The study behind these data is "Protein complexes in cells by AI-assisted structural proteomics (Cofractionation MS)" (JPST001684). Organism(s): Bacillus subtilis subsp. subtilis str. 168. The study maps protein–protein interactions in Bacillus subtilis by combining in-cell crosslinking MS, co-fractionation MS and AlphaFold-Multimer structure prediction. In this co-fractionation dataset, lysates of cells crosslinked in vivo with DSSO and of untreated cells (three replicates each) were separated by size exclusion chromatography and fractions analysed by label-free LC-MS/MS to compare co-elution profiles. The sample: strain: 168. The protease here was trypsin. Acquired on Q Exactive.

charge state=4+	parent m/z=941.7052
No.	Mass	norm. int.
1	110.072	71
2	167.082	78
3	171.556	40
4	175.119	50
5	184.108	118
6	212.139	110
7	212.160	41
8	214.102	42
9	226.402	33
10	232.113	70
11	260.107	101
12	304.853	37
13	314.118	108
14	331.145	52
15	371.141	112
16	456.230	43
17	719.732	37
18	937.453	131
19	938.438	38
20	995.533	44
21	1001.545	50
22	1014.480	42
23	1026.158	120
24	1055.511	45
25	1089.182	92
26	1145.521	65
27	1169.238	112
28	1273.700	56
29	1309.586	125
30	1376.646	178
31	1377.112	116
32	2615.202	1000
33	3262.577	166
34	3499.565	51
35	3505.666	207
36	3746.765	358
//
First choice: QMAGITSPLLHPNDFDFVVIRENSEGEYSEVGGR (confidence 60%); or anything else (confidence 40%)
Neutral mass: 3762.792 Da
Fragment ions:
2615.202: y23
1376.646: y24²⁺
937.453: precursor-NH3⁴⁺
371.141: b4-NH3
314.118: b3-NH3
260.107: b2
110.072: H immonium
232.113: a2
331.145: b3
175.119: y1
995.533: b10-NH3